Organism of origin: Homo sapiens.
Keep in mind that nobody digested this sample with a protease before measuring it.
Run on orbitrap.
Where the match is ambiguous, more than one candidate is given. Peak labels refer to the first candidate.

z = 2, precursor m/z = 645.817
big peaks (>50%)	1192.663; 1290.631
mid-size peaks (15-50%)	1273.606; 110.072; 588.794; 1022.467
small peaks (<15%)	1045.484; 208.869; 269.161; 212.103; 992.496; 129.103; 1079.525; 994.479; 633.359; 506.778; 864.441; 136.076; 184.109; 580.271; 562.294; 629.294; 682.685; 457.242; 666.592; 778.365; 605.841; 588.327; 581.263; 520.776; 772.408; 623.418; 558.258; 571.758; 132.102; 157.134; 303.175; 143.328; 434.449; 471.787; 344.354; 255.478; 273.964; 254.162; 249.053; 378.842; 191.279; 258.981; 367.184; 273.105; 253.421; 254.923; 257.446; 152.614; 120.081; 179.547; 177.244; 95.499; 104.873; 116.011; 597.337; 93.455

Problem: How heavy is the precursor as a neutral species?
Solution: 1289.619 Da, found by subtracting 1.00728 from the m/z and multiplying the difference by 2.

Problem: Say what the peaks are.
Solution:
| m/z | ion |
|---|---|
| 110.072 | imm. H |
| 120.081 | imm. F |
| 132.102 | y1 |
| 136.076 | imm. Y |
| 184.109 | a2 |
| 212.103 | b2 |
| 269.161 | y2 |
| 571.758 | b9-NH3++ |
| 580.271 | b9++ |
| 588.794 | y9++ |
| 864.441 | y6 |
| 992.496 | y7 |
| 994.479 | a8 |
| 1022.467 | b8 |
| 1079.525 | y8 |
| 1290.631 | precursor |

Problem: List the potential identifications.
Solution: {"NPSQYRFEHL": "firm, 99%"}

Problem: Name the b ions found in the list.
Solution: b2, b8 and b9.

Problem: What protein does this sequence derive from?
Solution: GTP-binding protein 2 (GTPBP2, Q9BX10), residues 76 to 85.